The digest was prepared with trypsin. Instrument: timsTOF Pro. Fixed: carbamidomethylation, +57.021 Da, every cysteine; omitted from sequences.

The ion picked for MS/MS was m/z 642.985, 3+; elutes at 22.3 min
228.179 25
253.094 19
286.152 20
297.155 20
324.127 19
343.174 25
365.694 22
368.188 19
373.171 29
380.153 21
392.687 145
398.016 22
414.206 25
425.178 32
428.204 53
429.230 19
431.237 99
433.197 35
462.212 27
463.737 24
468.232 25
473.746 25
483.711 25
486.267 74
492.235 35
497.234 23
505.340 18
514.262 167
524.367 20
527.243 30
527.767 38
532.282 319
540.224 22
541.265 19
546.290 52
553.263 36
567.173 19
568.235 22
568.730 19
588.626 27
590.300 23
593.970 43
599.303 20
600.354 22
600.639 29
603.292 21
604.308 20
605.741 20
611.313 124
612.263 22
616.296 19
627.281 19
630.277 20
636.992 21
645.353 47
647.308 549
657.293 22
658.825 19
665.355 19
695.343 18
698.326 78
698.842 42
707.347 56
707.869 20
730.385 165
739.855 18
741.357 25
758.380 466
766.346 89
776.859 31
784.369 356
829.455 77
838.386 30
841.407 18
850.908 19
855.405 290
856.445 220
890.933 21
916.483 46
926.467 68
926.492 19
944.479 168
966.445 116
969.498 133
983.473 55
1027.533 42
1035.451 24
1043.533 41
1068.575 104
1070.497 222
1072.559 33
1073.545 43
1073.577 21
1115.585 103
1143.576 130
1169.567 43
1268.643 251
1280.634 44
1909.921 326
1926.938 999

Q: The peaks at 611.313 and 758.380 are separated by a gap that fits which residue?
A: The residue mass of phenylalanine (F) is 147.068, which matches the gap of 147.067.

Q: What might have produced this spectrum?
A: ERVEPFVSQAHDTAGQR
How sure: fairly confident, 95%

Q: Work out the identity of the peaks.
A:
ion	m/z
int. HD	253.094
b(2)	286.152
b(5)-H2O^2	297.155
int. AHD	324.127
y(3)-NH3	343.174
b(3)-NH3	368.188
y(7)^2	392.687
y(4)-NH3	414.206
int. AHDT	425.178
y(8)^2	428.204
b(7)^2	429.230
y(4)	431.237
b(8)-H2O^2	463.737
a(4)	486.267
y(9)^2	492.235
b(4)-NH3	497.234
b(4)	514.262
y(10)-NH3^2	527.243
b(9)-H2O^2	527.767
y(5)	532.282
b(5)	611.313
y(6)-NH3	630.277
y(6)	647.308
y(12)^2	658.825
b(12)^2	698.326
y(13)-NH3^2	698.842
y(13)^2	707.347
a(6)	730.385
b(13)-H2O^2	739.855
b(6)-NH3	741.357
b(6)	758.380
y(7)-H2O	766.346
y(7)	784.369
y(8)-NH3	838.386
y(8)	855.405
y(16)-NH3^2	890.933
a(8)	916.483
b(8)-H2O	926.467
b(8)	944.479
y(9)-NH3	966.445
y(9)	983.473
y(10)	1070.497
a(10)	1115.585
b(10)	1143.576
y(11)	1169.567
b(11)	1280.634
prec	1926.938

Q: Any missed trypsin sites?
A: 1, namely after R2.

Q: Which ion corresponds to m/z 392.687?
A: At m/z 392.687: y(7)^2, corresponding to the last 7 residues (HDTAGQR), charge 2+.